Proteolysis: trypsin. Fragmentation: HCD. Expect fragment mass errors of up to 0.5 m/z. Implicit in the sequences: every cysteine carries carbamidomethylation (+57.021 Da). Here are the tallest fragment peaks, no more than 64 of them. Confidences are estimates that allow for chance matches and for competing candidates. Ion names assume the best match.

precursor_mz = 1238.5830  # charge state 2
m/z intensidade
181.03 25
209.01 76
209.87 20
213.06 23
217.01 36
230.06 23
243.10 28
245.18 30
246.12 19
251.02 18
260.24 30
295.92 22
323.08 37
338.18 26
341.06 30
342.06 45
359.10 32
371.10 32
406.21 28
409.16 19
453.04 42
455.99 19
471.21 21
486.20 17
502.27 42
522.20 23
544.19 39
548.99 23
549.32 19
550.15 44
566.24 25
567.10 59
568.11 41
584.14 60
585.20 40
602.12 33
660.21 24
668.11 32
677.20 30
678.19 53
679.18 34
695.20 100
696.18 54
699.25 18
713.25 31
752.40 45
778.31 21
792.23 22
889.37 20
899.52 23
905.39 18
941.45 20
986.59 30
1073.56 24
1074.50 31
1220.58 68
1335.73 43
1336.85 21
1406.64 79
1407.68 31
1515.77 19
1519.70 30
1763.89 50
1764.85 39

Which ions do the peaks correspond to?
260.24 -> y2 +LK; 502.27 -> y4 +LE; 752.40 -> y6 +SY; 899.52 -> y7 +F; 986.59 -> y8 +S; 1073.56 -> y9 +S; 1220.58 -> y10 +F; 1335.73 -> y11 +D; 1406.64 -> y12 +A; 1519.70 -> y13 +L; 1763.89 -> y15 +PF; 471.21 -> b4; 713.25 -> b6 +NQ; 243.10 -> y2-NH3; 209.01 -> b2-H2O; 338.18 -> b3-H2O; 567.10 -> b5-H2O; 695.20 -> b6-H2O; 792.23 -> b7-H2O; 696.18 -> b6-H2O isotope; 1336.85 -> y11 isotope; 1407.68 -> y12 isotope; 1764.85 -> y15 isotope

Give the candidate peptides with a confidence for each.
EPEDNQPFLADFSSFSYLELK
ID confidence: confident, 99%
Next best: none in contention